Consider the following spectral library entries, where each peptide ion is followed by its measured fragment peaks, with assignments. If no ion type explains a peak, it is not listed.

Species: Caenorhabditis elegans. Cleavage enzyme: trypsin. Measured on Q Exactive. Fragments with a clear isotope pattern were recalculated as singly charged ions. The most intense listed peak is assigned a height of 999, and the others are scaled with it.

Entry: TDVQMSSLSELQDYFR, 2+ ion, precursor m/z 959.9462
> 175.118(90) y1
> 217.082(269) b2
> 228.133(155) internal VQ
> 316.151(212) b3
> 343.164(86) internal DVQ
> 444.205(150) b4
> 485.250(150) y3
> 970.458(195) y7
> 1057.494(575) y8
> 1170.593(123) y9
> 1257.614(252) y10
> 1344.641(999) y11
> 1475.689(706) y12
Conf.: 0.99